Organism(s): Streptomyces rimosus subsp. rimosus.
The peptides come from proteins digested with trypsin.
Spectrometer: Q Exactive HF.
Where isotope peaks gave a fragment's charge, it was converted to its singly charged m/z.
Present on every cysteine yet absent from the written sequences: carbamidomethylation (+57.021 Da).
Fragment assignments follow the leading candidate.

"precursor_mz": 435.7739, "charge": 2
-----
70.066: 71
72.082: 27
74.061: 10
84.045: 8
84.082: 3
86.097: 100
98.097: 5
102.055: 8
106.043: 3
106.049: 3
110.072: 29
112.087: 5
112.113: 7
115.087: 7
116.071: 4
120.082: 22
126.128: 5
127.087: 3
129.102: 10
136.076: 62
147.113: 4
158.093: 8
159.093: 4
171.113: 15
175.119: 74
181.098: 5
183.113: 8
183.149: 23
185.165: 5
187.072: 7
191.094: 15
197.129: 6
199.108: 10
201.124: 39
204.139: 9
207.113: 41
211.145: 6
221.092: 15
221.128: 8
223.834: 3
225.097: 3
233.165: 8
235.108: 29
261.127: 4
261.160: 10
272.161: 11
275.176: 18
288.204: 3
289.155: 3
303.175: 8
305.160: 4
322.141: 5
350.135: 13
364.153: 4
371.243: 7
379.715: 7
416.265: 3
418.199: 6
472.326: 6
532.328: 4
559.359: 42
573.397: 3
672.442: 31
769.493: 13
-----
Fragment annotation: 175.119 = y1+; 288.204 = y2+; 472.326 = y4+; 559.359 = y5+; 672.442 = y6+; 769.493 = y7+; 199.108 = b2+; 158.093 = y1-NH3+; 181.098 = b2-H2O+; 74.061 = a1+; 171.113 = a2+; 183.113 = LS-H2O internal; 183.149 = PL-CO internal; 201.124 = LS internal; 211.145 = PL internal; 272.161 = LSA internal; 70.066 = imm(P); 86.097 = imm(L/I); 112.087 = imm(R-NH3)
Sequence: TPLSALLR (confidence 99%)
Formula: C39H71N11O11
Error: -0.2 ppm
Backbone bonds with an ion: 6 of 7
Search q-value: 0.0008
Protein match: Phosphoribosylamine--glycine ligase (purD, A0ABY3Z2V5)
Position in protein: 292-299
Species: Streptomyces rimosus
Order not shown by the fragments: A5-L6